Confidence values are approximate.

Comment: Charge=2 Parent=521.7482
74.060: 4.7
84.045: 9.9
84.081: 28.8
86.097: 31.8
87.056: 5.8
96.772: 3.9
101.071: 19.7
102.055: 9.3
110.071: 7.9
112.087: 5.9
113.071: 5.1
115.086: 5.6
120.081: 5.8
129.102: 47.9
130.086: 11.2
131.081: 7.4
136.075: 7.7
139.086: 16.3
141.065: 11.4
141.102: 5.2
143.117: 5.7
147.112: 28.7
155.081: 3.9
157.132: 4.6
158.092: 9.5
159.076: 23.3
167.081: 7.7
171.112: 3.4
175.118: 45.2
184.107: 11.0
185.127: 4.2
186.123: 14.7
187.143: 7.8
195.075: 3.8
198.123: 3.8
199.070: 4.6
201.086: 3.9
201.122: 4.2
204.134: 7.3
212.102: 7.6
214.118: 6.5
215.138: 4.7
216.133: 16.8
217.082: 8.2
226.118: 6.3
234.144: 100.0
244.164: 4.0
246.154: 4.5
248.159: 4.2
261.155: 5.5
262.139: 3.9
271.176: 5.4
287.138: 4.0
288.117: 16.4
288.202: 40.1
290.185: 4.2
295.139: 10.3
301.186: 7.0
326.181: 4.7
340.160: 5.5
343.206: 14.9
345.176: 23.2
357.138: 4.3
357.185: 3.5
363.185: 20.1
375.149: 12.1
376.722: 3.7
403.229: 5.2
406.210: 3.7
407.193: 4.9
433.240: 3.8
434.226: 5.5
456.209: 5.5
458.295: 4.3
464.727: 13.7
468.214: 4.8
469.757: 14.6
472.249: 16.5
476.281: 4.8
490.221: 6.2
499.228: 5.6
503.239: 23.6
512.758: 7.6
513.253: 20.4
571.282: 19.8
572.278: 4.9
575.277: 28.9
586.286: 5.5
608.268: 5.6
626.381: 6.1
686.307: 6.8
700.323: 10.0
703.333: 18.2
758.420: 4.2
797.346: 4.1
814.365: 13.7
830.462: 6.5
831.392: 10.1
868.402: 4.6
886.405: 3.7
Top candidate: (+57.02)-GPQQGDDLR, 0.90
Chemical formula: C41H67N15O17
Precursor mass error: -2.0 ppm
Explained intensity: 28%
Precursor neutral mass: 1041.482 Da
Residues the ladder does not order: G5-D6
Labelled peaks: y1 (175.118), y2 (288.202), imm L/I (86.097), y5 (575.277), imm Q (101.071), y6 (703.333), y7-NH3 (814.365), y8 2+ (464.727), a2 (184.107), y7 (831.392), imm Q-NH3 (84.045), y1-NH3 (158.092), b2 (212.102), y6-NH3 (686.307), imm R-NH3 (112.087), a1 (87.056), y8-NH3 2+ (456.209), b3 (340.160), y2-NH3 (271.176), y3 (403.229), y7-H2O 2+ (407.193), b4 (468.214)

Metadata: Sample details: organism: Synechococcus; treatment: cyanophage infection. The sample was digested using trypsin. Fragmentation by HCD; spectra measured on Q Exactive.